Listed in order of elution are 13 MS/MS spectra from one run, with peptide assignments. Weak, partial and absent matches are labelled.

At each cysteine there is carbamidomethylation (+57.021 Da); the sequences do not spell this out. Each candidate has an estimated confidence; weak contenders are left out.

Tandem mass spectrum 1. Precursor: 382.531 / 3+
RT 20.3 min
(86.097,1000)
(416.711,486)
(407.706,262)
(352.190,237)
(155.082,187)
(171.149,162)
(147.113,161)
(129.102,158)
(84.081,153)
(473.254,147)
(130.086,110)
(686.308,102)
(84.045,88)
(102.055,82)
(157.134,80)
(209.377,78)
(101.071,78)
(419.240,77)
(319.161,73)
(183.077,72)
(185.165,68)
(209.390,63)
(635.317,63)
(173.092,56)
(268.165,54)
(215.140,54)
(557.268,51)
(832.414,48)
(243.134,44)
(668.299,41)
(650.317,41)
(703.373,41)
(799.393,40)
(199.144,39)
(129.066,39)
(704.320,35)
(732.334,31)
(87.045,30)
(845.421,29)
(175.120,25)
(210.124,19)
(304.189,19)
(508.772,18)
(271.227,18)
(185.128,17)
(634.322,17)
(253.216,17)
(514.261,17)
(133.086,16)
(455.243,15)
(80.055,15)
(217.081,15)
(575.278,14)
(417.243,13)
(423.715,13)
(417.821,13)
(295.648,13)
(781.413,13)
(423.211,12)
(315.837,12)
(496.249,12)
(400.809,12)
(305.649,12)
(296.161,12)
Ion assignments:
y1 +K 147.11
y3 +GD 319.16
y5(2+) +RD 295.65
y6 +L 703.37
y6(2+) 352.19
y7 +E 832.41
y7(2+) 416.71
y8(2+) +I 473.25
y8(3+) 315.84
y9(2+) +A 508.77
y1-18 129.10
y1-17 130.09
y7-18(2+) 407.71
b2-18 183.08
b3-18 296.16
a1 102.06
a2 173.09
int AI-28 157.13
int AI 185.13
int IE-28 215.14
int IE 243.13
int ELRD 514.26
imm E-18 84.05
imm K-17 84.08
imm L/I 86.10
Possible sequences:
1. EAIELRDGDK	98%

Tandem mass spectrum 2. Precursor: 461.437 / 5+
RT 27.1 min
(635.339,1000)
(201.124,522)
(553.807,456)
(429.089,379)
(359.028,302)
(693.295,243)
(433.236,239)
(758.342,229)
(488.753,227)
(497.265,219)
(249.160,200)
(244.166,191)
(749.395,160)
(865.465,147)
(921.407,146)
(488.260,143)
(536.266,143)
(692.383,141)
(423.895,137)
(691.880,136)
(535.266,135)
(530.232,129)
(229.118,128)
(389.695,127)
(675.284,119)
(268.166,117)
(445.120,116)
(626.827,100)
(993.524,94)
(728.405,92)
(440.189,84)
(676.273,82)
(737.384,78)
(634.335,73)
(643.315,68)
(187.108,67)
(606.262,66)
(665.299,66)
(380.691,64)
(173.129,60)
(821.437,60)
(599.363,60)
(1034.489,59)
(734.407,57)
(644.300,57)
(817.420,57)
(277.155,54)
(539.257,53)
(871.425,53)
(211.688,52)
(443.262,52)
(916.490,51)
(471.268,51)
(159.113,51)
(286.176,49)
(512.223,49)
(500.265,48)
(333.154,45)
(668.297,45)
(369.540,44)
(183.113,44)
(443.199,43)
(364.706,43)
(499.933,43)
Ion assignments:
y5 443.26
y6 +R 599.36
y7 +E 728.41
y7(2+) 364.71
y8 +H 865.47
y8(2+) 433.24
y9 +Q 993.52
y9(2+) 497.27
y10(2+) +I 553.81
y10(3+) 369.54
y11(2+) +Y 635.34
y11(3+) 423.90
y12(2+) +I 691.88
y13(2+) +D 749.40
y13(3+) 499.93
b5 606.26
b6 +S 693.30
b8 +LD 921.41
b9 +I 1034.49
y2-17 201.12
y9-18(2+) 488.26
y9-17(2+) 488.75
y11-17(2+) 626.83
b6-18 675.28
b6-17 676.27
a6 665.30
int LD 229.12
int IY-28 249.16
int IY 277.16
int NRDG 443.20
y13(3+) 13C 500.27
y12(2+) 13C 692.38
Possible sequences:
1. YNRDGSLDIYIQHERPAGAK	99%

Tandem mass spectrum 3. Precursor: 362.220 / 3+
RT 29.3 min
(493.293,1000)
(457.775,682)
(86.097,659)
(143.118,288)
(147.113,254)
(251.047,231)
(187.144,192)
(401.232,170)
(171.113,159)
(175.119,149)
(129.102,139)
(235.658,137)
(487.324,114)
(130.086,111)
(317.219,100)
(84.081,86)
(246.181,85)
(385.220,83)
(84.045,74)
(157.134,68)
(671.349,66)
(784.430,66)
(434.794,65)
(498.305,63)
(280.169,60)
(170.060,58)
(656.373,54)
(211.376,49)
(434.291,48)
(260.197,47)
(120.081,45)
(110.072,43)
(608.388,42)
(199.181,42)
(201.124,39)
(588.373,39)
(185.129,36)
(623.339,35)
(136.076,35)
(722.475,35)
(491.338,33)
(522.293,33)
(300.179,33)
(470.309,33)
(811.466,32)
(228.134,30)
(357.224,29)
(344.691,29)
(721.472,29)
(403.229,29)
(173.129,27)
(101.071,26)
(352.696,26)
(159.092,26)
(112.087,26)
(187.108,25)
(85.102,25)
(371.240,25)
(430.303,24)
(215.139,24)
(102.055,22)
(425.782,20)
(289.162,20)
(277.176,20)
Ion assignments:
y1 +R 175.12
y3 +VE 403.23
y4(2+) +R 280.17
y5(2+) +E 344.69
y6(2+) +L 401.23
y7(2+) +L 457.78
y8(2+) +A 493.29
b2 +VA 171.11
y3-18 385.22
y5-17 671.35
y6-17 784.43
a2 143.12
int AL-28 157.13
int AL 185.13
int LERV 498.31
imm E-18 84.05
imm L/I 86.10
imm E 102.06
imm R-17 112.09
Possible sequences:
1. VALLERVER	99%

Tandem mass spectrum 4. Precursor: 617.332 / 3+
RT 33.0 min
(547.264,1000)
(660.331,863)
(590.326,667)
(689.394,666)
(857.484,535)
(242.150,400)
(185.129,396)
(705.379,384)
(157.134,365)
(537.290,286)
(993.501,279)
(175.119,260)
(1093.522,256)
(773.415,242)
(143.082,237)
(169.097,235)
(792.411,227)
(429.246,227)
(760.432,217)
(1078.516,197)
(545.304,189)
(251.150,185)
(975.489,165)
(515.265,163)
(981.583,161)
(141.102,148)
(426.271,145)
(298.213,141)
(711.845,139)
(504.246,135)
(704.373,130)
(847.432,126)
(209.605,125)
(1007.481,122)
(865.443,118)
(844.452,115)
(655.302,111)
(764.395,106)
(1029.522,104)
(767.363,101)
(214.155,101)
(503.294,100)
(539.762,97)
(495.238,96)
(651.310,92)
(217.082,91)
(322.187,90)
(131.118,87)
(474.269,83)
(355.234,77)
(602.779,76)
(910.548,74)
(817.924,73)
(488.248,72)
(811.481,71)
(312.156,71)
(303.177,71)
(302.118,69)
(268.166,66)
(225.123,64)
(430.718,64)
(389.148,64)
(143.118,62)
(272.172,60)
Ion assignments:
y1 +R 175.12
y4 +TQV 503.29
y5 +S 590.33
y6 +V 689.39
y7 +A 760.43
y8 +P 857.48
y8(2+) 429.25
b2 +AA 143.08
b6 651.31
b7 +L 764.40
b8 +T 865.44
b9 +Q 993.50
b8-18 847.43
b9-18 975.49
b9-18(2+) 488.25
int PAV 268.17
Possible sequences:
1. AAEELHLTQPAVSTQVR	99%

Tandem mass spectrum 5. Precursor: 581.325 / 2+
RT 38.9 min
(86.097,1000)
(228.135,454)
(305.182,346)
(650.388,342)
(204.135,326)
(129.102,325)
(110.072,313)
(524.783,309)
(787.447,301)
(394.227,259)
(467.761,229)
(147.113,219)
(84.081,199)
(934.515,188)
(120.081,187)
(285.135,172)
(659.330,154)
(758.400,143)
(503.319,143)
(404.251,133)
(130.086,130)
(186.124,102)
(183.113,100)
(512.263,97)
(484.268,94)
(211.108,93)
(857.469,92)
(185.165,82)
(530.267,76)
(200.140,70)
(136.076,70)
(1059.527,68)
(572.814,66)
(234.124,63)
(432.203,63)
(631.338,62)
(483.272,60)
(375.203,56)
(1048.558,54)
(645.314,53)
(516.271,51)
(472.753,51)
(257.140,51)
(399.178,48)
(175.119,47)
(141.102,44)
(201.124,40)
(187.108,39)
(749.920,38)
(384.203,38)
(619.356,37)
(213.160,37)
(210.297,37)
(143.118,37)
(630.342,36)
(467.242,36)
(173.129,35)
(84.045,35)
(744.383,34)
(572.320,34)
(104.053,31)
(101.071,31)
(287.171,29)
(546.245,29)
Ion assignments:
y1 +K 147.11
y2 +G 204.14
y3 +T 305.18
y4 +V 404.25
y5 +V 503.32
y6 +F 650.39
y7 +H 787.45
y7(2+) 394.23
y8 +F 934.52
y8(2+) 467.76
y9 +N 1048.56
y9(2+) 524.78
b2 +IN 228.14
b3 +F 375.20
b4 +H 512.26
b5 +F 659.33
b6 +V 758.40
b7 +V 857.47
y1-18 129.10
y1-17 130.09
y2-18 186.12
y2-17 187.11
y3-18 287.17
y9-17(2+) 516.27
b2-17 211.11
a2 200.14
a4 484.27
a5 631.34
p-18(2+) 572.32
p-17(2+) 572.81
int VT-28 173.13
int VT-18 183.11
int VT 201.12
int FH-28 257.14
int FH 285.14
int HFV 384.20
int NFH 399.18
int FHF 432.20
int HFVV 483.27
int NFHF 546.25
imm K-17 84.08
imm L/I 86.10
imm H 110.07
imm F 120.08
Possible sequences:
1. INFHFVVTGK	99%

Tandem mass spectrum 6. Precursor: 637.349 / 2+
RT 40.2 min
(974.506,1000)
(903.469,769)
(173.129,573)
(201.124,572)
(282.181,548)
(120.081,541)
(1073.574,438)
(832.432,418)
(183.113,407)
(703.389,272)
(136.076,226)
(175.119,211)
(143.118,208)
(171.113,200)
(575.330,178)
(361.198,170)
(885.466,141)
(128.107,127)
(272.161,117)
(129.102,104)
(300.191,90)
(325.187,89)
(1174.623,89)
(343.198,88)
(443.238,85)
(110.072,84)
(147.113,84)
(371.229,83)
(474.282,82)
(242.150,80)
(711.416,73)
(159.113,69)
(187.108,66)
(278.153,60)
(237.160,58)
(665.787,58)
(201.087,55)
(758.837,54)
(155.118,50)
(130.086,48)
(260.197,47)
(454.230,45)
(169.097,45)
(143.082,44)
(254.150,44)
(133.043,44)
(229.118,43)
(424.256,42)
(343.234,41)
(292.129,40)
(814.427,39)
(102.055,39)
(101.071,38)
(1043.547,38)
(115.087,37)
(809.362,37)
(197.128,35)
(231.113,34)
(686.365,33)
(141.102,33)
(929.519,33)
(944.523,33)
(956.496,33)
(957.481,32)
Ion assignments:
y1 +R 175.12
y2 +W 361.20
y3 +L 474.28
y4 +T 575.33
y5 +Q 703.39
y6 +E 832.43
y7 +A 903.47
y8 +A 974.51
y9 +V 1073.57
y10 +T 1174.62
b2 +VT 201.12
b3 +V 300.19
b4 +A 371.23
y5-17 686.37
y6-18 814.43
y7-18 885.47
y7-18(2+) 443.24
y8-18 956.50
y8-17 957.48
b2-18 183.11
b3-18 282.18
b5-18 424.26
a2 173.13
a4 343.23
int AA-28 115.09
int AA 143.08
int VA-28 143.12
int VA 171.11
int AE 201.09
int VAA 242.15
int TVA-18 254.15
int TVA 272.16
int QTL-18 325.19
int QTL 343.20
imm Q 101.07
imm E 102.06
Possible sequences:
1. VTVAAEQTLWR	99%

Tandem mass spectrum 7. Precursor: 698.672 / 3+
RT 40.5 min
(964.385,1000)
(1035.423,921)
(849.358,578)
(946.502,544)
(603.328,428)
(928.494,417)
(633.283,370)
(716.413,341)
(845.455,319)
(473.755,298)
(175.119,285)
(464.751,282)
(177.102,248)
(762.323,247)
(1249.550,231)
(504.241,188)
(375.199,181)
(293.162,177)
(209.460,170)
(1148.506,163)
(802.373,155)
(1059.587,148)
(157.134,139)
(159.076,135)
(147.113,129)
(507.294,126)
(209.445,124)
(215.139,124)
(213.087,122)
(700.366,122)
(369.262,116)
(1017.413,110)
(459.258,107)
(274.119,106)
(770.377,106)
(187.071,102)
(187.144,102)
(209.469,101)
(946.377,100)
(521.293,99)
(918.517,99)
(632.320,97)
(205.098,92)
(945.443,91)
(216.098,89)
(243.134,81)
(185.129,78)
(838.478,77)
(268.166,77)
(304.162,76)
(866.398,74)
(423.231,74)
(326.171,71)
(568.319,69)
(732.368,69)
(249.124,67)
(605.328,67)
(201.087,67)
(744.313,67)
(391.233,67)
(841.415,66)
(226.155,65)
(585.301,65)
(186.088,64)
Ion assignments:
y1 +R 175.12
y2 +E 304.16
y3 +A 375.20
y4 +E 504.24
y5 +E 633.28
y6 +E 762.32
y7 +S 849.36
y8 +D 964.39
y9 +A 1035.42
y10 +L 1148.51
y11 +T 1249.55
b3 +RVL 369.26
b5 +SM(ox) 603.33
b6 +L 716.41
b7 +E 845.46
b7(2+) 423.23
b8 +T 946.50
b8(2+) 473.76
b9 +L 1059.59
y6-18 744.31
y8-18 946.38
y9-18 1017.41
b5-18(2+) 293.16
b8-18 928.49
b8-18(2+) 464.75
b9-18(2+) 521.29
int LA-28 157.13
int AD-28 159.08
int LA 185.13
int AD 187.07
int TL-28 187.14
int EA 201.09
int TL 215.14
int LE 243.13
Possible sequences:
1. RVLSM(ox)LETLADSEEEAER	99%

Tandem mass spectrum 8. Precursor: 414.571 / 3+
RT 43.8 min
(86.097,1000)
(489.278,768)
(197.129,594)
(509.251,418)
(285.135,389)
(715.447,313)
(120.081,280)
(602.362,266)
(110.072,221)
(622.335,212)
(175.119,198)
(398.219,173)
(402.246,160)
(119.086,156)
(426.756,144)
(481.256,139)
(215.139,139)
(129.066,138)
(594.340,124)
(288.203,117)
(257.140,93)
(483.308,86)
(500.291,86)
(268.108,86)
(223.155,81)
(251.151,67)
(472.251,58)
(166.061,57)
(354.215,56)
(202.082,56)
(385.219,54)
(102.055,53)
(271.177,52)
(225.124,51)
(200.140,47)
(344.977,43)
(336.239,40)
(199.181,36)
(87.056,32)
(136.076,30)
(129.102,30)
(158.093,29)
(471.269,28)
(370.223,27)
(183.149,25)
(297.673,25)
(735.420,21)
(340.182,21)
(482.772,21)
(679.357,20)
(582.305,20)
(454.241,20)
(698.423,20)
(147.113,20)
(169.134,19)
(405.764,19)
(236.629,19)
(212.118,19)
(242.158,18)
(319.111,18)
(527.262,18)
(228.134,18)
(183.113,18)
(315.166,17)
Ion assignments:
y1 +R 175.12
y2 +L 288.20
y3 +N 402.25
y4 +S 489.28
y5 +I 602.36
y6 +I 715.45
y7(2+) +H 426.76
y8(2+) +F 500.29
b4 527.26
y1-17 158.09
y2-17 271.18
y3-17 385.22
y4-18 471.27
y4-17 472.25
y4-17(2+) 236.63
y6-17 698.42
b2-18 225.12
b4-18 509.25
b5-18 622.34
b6-18 735.42
a1 102.06
a2 215.14
int NL-28 200.14
int SN 202.08
int HI-28 223.16
int NL 228.13
int HI 251.15
int FH-28 257.14
int FH 285.14
int ISN 315.17
int IFH 398.22
imm L/I 86.10
imm N 87.06
imm H 110.07
imm F 120.08
Possible sequences:
1. EIFHIISNLR	99%

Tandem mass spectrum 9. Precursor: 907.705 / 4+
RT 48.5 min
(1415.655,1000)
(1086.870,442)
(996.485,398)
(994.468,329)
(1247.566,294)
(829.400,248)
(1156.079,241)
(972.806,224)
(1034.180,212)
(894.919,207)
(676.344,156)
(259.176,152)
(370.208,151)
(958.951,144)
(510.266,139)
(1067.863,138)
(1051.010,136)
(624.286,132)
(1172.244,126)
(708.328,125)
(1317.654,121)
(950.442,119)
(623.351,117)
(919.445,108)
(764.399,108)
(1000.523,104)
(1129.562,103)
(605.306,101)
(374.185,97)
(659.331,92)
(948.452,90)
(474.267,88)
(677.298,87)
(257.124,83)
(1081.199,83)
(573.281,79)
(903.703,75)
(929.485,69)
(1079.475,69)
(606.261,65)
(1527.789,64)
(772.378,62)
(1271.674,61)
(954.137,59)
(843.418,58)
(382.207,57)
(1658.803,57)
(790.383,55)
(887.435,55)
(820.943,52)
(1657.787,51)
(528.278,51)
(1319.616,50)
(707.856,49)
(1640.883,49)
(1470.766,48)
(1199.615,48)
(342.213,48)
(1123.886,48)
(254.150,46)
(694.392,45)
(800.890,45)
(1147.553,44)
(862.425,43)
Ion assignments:
y4 474.27
y5 +M 605.31
y6 +A 676.34
y7 +W 862.43
y8 +G 919.45
y9 +C 1079.48
y11 +PA 1247.57
y11(2+) 624.29
y13 +PA 1415.66
y13(2+) 708.33
y14(2+) +K 772.38
y15(2+) +G 800.89
y16 +G 1657.79
y16(2+) 829.40
y17(2+) +M 894.92
y18(2+) +Q 958.95
y19(2+) +A 994.47
y20(2+) +I 1051.01
y22(2+) +PL 1156.08
y28(3+) 972.81
y29(3+) +A 996.49
y30(3+) +I 1034.18
y31(3+) +T 1067.86
y32(3+) +G 1086.87
y33(3+) +Q 1129.56
y35(3+) +GA 1172.24
b4 370.21
b6 +GT 528.28
b14 1317.65
b14(2+) 659.33
b15(2+) +P 707.86
b16 +L 1527.79
b16(2+) 764.40
b17 +I 1640.88
b17(2+) 820.94
y18-17(2+) 950.44
b6-18 510.27
b7-18 623.35
b8-18 694.39
a4 342.21
int GAQ 257.12
int MGGK 374.19
y16 13C 1658.80
Possible sequences:
1. LGAQGTIAGGGRYDPLIAQMGGKPAPACGWAMGIER	99%

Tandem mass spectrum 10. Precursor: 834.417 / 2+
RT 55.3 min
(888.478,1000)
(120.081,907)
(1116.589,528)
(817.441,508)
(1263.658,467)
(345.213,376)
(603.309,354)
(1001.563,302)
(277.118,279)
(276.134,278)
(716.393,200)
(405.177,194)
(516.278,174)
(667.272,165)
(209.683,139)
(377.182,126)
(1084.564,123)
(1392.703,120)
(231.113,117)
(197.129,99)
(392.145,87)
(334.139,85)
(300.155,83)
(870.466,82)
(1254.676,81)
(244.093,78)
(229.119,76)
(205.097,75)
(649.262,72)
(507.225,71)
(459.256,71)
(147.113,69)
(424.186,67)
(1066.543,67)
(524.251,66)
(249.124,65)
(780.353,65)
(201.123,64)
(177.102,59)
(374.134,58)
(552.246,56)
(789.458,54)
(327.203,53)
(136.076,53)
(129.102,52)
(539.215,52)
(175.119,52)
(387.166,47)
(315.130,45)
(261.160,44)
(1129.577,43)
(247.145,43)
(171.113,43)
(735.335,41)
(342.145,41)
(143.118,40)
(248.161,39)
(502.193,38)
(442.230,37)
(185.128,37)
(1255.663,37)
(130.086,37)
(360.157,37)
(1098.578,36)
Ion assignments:
y1 +K 147.11
y2 +T 248.16
y3 +P 345.21
y4 +N 459.26
y5 +G 516.28
y6 +S 603.31
y7 +L 716.39
y8 +T 817.44
y9 +A 888.48
y10 +I 1001.56
y11 +D 1116.59
y12 +F 1263.66
y13 +E 1392.70
b3 +AGF 276.13
b4 +E 405.18
b5 +F 552.25
b6 +D 667.27
b7 +I 780.35
y1-18 129.10
y1-17 130.09
y3-18 327.20
y4-17 442.23
y9-18 870.47
y11-18 1098.58
b4-18 387.17
b6-18 649.26
a4 377.18
a5 524.25
int GF-28 177.10
int IA 185.13
int LS 201.12
int GF 205.10
int DI 229.12
int FE-28 249.12
int FE 277.12
int DIA 300.16
int GFE 334.14
int EFD-18 374.13
int EFD 392.15
int FEF 424.19
int FEFD 539.22
imm F 120.08
Possible sequences:
1. AGFEFDIATLSGNPTK	99%

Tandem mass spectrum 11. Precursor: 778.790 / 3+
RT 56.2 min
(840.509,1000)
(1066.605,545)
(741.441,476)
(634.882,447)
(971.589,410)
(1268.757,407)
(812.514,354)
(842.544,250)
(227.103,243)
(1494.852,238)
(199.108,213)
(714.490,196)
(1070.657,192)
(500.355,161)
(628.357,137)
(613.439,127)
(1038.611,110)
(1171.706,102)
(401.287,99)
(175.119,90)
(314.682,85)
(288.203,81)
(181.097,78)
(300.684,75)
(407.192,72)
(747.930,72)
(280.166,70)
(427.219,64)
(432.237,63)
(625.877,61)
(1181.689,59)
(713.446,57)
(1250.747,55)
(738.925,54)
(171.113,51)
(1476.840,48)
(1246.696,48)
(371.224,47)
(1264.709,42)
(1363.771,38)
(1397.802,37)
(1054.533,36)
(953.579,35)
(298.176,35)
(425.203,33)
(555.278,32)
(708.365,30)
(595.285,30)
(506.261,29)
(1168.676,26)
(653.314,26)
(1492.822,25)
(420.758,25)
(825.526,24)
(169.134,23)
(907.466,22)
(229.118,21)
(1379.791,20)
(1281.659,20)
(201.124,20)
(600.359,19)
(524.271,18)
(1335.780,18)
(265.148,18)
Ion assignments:
y1 +R 175.12
y2 +L 288.20
y3 +I 401.29
y4 +V 500.36
y5 +I 613.44
y6 +T 714.49
y7 +Q 842.54
y8 +E 971.59
y9 +V 1070.66
y10 +T 1171.71
y11 +P 1268.76
y11(2+) 634.88
y12 +E 1397.80
y13 +P 1494.85
y13(2+) 747.93
b3 +RFQ 432.24
b4(2+) +P 265.15
b5 +V 628.36
b5(2+) 314.68
b6 +L 741.44
b6(2+) 371.22
b7 +V 840.51
b7(2+) 420.76
b9 +PE 1066.61
b11 +PT 1264.71
b12 +V 1363.77
b13 +E 1492.82
y7-17 825.53
y8-18 953.58
y11-18 1250.75
y11-18(2+) 625.88
y12-18 1379.79
y13-18 1476.84
y13-18(2+) 738.93
b11-18 1246.70
a5 600.36
a6 713.45
a7 812.51
a9 1038.61
a12 1335.78
int PT-28 171.11
int PT-18 181.10
int PT 199.11
int TV 201.12
int PE 227.10
int VE 229.12
int PTV-18 280.17
int PTV 298.18
int PEPT 425.20
int EPTV 427.22
int PEPTV 524.27
int PTVEQ 555.28
int PEPTVE 653.31
Possible sequences:
1. RFQPVLVPEPTVEQTIVILR	99%
Likely co-fragmented peptide: AGFQAIHLSEINFQALYEQR, 3+, precursor 779.07. Ions: y4 595.29, y5 708.37, y7 907.47, b10 1054.53, b12 1281.66

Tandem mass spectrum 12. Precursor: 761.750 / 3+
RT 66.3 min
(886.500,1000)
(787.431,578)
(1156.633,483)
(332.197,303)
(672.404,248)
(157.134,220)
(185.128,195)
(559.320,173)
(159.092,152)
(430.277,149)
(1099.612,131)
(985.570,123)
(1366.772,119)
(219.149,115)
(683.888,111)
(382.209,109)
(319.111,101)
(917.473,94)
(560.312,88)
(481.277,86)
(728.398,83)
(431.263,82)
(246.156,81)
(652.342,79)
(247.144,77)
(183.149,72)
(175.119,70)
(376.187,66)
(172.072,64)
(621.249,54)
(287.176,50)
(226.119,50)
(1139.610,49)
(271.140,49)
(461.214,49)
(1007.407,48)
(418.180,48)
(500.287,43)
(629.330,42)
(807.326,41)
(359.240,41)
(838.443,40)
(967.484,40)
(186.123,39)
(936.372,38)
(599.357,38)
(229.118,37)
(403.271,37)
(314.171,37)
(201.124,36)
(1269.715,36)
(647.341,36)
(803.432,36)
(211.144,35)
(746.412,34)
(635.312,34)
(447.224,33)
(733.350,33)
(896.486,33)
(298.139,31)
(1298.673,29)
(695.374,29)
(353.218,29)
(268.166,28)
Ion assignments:
y1 +R 175.12
y2 +A 246.16
y3 +I 359.24
y4 +A 430.28
y5 +E 559.32
y6 +I 672.40
y7 +D 787.43
y8 +V 886.50
y9 +V 985.57
y10 +N 1099.61
y11 +G 1156.63
y12 +L 1269.72
y13 +P 1366.77
y13(2+) 683.89
b2 +AI 185.13
b3 +F 332.20
b4 +V 431.26
b5 +E 560.31
b6 +S 647.34
b7 +V 746.41
b8 +G 803.43
b9 +N 917.47
b13 1298.67
y11-17 1139.61
b6-18 629.33
b7-18 728.40
a2 157.13
a4 403.27
int GN 172.07
int PL-28 183.15
int VE-28 201.12
int PL 211.14
int FV-28 219.15
int VE 229.12
int FV 247.14
int PLG 268.17
int VGN 271.14
int VVD 314.17
int FVE 376.19
int GNPL 382.21
int PLGNV 481.28
Possible sequences:
1. AIFVESVGNPLGNVVDIEAIAR	99%

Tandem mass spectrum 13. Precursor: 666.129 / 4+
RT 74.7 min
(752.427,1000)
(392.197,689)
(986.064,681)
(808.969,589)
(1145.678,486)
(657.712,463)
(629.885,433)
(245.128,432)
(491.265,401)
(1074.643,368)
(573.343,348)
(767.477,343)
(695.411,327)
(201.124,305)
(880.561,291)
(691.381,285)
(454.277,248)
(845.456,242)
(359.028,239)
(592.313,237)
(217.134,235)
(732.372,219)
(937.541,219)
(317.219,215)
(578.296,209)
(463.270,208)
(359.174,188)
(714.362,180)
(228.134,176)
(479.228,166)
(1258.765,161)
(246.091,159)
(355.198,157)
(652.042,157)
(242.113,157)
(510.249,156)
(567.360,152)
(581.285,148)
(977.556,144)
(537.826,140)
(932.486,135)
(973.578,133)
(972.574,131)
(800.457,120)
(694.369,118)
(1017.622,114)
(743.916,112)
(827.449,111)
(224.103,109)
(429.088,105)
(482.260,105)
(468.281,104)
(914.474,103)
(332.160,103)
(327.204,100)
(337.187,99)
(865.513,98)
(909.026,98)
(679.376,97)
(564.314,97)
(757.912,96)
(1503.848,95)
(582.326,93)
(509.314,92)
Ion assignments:
y3 +GIK 317.22
y4 +H 454.28
y5 +I 567.36
y7 +SI 767.48
y8 +L 880.56
y9 +H 1017.62
y9(2+) 509.31
y10 +G 1074.64
y10(2+) 537.83
y11 +A 1145.68
y11(2+) 573.34
y12 +I 1258.77
y12(2+) 629.89
y13(2+) +M 695.41
y14 +N 1503.85
y14(2+) 752.43
y15(2+) +I 808.97
y16(2+) +I 865.51
y17(2+) +S 909.03
y18(2+) +G 937.54
y19(2+) +P 986.06
y19(3+) 657.71
b2 +IS 201.12
b5 +PFF 592.31
b6 +V 691.38
b8 +PG 845.46
b9 +S 932.49
y14-17(2+) 743.92
y15-17(2+) 800.46
y19-17(2+) 977.56
b8-18 827.45
b9-18 914.47
a5 564.31
int PF-28 217.13
int PGS-18 224.10
int IN 228.13
int PGS 242.11
int PF 245.13
int NM 246.09
int SPF 332.16
int PGSI 355.20
int INM 359.17
int PFF 392.20
int PGSII 468.28
int SPFF 479.23
int PFFV 491.27
int PGSIIN 582.33
Possible sequences:
1. ISPFFVPGSIINMIAGHLSIIHGIK	50%
2. ISPFFVPGSIINMIAGHLSIIHGLK	50%
These differ only by I and L, which have the same mass.

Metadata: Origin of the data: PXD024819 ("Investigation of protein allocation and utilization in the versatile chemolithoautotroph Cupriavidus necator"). Taxon: Cupriavidus necator H16. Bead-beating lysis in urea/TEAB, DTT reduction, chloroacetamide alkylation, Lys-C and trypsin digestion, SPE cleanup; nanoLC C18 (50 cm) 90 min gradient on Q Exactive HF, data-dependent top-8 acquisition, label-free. The sample: strain: H16 (DSM 428); genome: GCA_000009285.2; material: whole cells; setting: chemostat steady state; medium: minimal medium, ammonium limitation (fructose carbon source); dilution rate: 0.20 per hour. enzyme=trypsin. Data were collected with HCD fragmentation on Q Exactive HF.